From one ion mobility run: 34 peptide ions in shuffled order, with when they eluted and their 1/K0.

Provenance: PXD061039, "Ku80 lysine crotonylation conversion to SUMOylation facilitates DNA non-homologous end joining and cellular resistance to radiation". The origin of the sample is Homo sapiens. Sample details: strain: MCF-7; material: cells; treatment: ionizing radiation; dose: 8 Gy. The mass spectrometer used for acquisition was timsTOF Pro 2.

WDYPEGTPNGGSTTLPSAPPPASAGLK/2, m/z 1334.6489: 49.5 min, 1/K0 1.338
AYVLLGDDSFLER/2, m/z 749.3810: 62.3 min, 1/K0 1.051
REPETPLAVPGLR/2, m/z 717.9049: 33.1 min, 1/K0 1.001
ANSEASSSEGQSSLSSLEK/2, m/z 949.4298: 15.7 min, 1/K0 1.134
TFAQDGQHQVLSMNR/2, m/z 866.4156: 19.2 min, 1/K0 1.099
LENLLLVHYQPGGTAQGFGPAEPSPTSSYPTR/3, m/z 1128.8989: 59.4 min, 1/K0 1.079
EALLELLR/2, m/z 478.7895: 57.4 min, 1/K0 0.854
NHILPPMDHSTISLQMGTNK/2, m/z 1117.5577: 37.8 min, 1/K0 1.239
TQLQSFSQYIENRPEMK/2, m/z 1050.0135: 42.9 min, 1/K0 1.237
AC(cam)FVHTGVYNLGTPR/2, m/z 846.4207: 29.5 min, 1/K0 1.093
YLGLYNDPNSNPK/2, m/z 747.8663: 26.1 min, 1/K0 1.046
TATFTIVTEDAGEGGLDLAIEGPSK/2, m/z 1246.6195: 88.1 min, 1/K0 1.324
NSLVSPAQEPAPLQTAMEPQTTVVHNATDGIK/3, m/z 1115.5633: 54.1 min, 1/K0 1.104
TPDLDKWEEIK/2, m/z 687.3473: 32.6 min, 1/K0 1.007
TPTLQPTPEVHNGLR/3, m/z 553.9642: 20.2 min, 1/K0 0.869
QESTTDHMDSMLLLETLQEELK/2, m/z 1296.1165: 80.0 min, 1/K0 1.329
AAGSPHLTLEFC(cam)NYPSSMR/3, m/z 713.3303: 44.2 min, 1/K0 0.888
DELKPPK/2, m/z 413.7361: 3.8 min, 1/K0 0.772
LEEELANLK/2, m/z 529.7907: 25.3 min, 1/K0 0.886
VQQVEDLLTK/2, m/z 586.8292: 30.1 min, 1/K0 0.915
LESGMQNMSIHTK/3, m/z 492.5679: 13.2 min, 1/K0 0.823
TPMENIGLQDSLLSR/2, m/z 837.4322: 53.5 min, 1/K0 1.084
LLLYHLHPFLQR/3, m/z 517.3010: 43.9 min, 1/K0 0.849
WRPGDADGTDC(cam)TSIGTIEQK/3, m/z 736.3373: 28.3 min, 1/K0 0.878
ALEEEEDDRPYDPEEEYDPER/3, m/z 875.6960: 30.3 min, 1/K0 0.918
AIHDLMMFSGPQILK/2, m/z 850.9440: 59.9 min, 1/K0 1.112
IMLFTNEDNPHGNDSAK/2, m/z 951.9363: 24.1 min, 1/K0 1.154
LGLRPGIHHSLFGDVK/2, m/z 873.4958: 25.2 min, 1/K0 1.125
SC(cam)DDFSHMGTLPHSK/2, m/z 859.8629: 15.7 min, 1/K0 1.087
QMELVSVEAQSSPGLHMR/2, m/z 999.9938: 39.4 min, 1/K0 1.286
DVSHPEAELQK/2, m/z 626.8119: 8.6 min, 1/K0 0.961
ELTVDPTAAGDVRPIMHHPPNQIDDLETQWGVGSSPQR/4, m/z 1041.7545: 56.2 min, 1/K0 1.033
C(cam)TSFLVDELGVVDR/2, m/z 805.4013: 64.0 min, 1/K0 1.065
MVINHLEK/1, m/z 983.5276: 7.9 min, 1/K0 1.161